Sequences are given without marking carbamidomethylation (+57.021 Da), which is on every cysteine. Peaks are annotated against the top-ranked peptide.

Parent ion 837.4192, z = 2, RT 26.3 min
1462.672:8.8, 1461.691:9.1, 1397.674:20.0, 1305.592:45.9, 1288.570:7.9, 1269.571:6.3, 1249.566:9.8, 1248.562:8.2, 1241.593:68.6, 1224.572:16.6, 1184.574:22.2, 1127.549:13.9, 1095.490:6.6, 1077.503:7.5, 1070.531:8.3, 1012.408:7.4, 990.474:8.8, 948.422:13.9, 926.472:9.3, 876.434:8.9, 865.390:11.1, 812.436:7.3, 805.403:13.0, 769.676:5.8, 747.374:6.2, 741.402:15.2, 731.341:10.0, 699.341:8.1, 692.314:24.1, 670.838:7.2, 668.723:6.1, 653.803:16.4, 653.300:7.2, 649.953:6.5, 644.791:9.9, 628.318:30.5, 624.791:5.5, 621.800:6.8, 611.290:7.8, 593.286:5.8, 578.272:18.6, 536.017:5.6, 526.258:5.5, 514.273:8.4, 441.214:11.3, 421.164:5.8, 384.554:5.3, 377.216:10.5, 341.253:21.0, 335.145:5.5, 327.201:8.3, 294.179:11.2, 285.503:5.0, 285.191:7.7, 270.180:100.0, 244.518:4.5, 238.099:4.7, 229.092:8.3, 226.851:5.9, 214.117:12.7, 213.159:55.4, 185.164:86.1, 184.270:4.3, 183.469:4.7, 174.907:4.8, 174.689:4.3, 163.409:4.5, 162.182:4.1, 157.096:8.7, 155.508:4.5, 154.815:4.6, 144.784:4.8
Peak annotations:
| m/z | ion |
|---|---|
| 270.180 | b3+ |
| 185.164 | a2+ |
| 1241.593 | y13-CH4SO+ |
| 213.159 | b2+ |
| 1305.592 | y13+ |
| 628.318 | y5-CH4SO+ |
| 692.314 | y5+ |
| 1184.574 | y12-CH4SO+ |
| 578.272 | y4+ |
| 741.402 | y6-CH4SO+ |
| 1127.549 | y11-CH4SO+ |
| 805.403 | y6+ |
| 214.117 | int GVG |
| 441.214 | y3+ |
| 294.179 | y2+ |
| 377.216 | y3-CH4SO+ |
| 731.341 | y15++ |
| 644.791 | y13-NH3++ |
| 1249.566 | y12+ isotope |
| 1461.691 | y15+ |
| 876.434 | y7+ |
| 990.474 | y8+ |
| 157.096 | int GV |
| 514.273 | y4-CH4SO+ |
| 1070.531 | y10-CH4SO+ |
| 327.201 | int IGVG |
| 229.092 | int GGGG |
| 1248.562 | y12+ |
| 699.341 | y15-CH4SO++ |
| 1288.570 | y13-NH3+ |
| 1077.503 | y9+ |
| 812.436 | y7-CH4SO+ |
| 653.300 | y13++ |
| 624.791 | y12++ |
Best match: VIGVGGGGSNAINHM(ox)FK
How sure: very high, 99%
Could also be: none in contention
Explained intensity: 71%
Backbone bonds with an ion: 12 of 16
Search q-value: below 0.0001
Measured neutral mass: 1672.824 Da

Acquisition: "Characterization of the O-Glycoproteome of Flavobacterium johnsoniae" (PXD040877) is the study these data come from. The sample derives from Flavobacterium johnsoniae UW101. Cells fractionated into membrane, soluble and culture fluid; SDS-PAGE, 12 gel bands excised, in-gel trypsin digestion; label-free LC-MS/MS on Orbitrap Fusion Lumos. Conditions of this sample: strain: UW101; material: soluble fraction; extract: SDS-PAGE gel bands, trypsin digest. For digestion, trypsin was used. The measurements were made on Orbitrap Fusion Lumos.